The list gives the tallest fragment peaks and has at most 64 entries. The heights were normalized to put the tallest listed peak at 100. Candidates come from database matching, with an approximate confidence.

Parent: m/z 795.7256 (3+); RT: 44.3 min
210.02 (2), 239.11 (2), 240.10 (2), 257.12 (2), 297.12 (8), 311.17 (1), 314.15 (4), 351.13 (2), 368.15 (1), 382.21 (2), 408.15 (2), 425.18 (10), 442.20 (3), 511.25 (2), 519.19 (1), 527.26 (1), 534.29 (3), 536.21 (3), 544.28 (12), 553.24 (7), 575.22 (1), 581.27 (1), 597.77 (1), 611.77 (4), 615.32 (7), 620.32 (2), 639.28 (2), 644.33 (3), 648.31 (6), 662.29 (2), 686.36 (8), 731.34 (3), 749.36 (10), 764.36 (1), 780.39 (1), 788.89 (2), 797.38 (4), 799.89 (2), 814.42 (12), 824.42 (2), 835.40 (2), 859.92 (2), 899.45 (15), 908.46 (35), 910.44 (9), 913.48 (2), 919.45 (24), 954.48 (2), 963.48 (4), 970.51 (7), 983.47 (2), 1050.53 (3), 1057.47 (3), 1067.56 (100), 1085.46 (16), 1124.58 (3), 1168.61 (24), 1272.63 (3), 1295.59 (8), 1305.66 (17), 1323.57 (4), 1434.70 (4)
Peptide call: QGQQQPAAAAEHTPGVQAAPTGNR (probable, 95%)
Modified residues: none
Elemental formula: C98H157N35O35
Precursor error: -1.3 ppm
Share of listed intensity explained: 71%
Bonds covered: 15 of 23
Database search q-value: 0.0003
From protein: Uncharacterized protein (CHLRE_06g278102v5, A0A2K3DNW4)
Taxon: Chlamydomonas reinhardtii
Residues the ladder does not order: Q1-Q3, P6-A7, P20-R24
Peak assignments: 544.28: y5, 615.32: y6, 686.36: y7, 814.42: y8, 913.48: y9, 970.51: y10, 1067.56: y11, 534.29: y11++, 1168.61: y12, 1305.66: y13, 1434.70: y14, 788.89: y16++, 824.42: y17++, 908.46: y19++, 314.15: b3, 442.20: b4, 527.26: y5-NH3, 1050.53: y11-NH3, 644.33: y13-H2O++, 780.39: y16-NH3++, 899.45: y19-H2O++, 963.48: y20-H2O++, 297.12: b3-NH3, 425.18: b4-NH3, 553.24: b5-NH3, 239.11: internal HT, 257.12: internal QQ, 311.17: internal PAAA, 368.15: internal EHT, 382.21: internal PGVQ, 511.25: internal PAAAAE

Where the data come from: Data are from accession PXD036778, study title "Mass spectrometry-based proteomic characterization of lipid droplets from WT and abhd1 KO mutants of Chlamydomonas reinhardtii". The sample was sourced from Chlamydomonas reinhardtii. The sample: material: isolated lipid droplets; treatment: nitrogen starvation; genotype: abhd1-1 knockout. Digestion was done with trypsin. Instrument = Q Exactive HF.